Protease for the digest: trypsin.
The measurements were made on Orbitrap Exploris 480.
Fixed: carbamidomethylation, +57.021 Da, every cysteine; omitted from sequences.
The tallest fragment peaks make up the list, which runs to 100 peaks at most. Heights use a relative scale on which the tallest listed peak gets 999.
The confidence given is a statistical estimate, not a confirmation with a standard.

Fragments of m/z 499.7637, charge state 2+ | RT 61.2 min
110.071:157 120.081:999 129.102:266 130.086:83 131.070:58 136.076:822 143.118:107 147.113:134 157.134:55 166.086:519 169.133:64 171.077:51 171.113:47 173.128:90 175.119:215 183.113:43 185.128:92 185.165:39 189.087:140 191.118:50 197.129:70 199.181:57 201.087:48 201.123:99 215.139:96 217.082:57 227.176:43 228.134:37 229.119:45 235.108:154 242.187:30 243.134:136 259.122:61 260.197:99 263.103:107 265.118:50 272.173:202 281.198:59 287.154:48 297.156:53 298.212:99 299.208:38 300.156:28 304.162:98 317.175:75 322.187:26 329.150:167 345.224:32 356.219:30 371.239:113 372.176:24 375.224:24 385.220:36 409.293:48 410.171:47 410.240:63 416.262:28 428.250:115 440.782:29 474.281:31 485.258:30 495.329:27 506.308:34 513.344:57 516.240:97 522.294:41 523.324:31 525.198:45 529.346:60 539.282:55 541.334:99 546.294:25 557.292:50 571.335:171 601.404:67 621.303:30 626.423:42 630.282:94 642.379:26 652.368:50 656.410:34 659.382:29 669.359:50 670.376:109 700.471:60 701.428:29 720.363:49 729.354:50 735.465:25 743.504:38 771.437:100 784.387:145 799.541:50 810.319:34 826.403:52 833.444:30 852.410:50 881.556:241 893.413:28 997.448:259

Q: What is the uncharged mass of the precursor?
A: 997.513 Da, which is the difference m/z − 1.00728 multiplied by 2.

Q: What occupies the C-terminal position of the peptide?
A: Phenylalanine, F.

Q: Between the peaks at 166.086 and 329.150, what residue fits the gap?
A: Peak-to-peak difference 163.064; matches tyrosine (Y), residue mass 163.063.

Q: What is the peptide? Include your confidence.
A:
#1 GKIEIEYF, probability 95%

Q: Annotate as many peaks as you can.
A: 120.081 = imm. F; 136.076 = imm. Y; 166.086 = y1; 281.198 = b3-H2O; 299.208 = b3; 329.150 = y2; 356.219 = internal IEI; 372.176 = internal EIE; 410.240 = b4-H2O; 428.250 = b4; 485.258 = internal IEIE; 523.324 = b5-H2O; 541.334 = b5; 642.379 = a6; 652.368 = b6-H2O; 670.376 = b6; 833.444 = b7

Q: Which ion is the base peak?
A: m/z 120.081 = imm. F; the immonium ion of phenylalanine.

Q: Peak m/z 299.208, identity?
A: At m/z 299.208: b3, corresponding to the first 3 residues (GKI), charge 1+.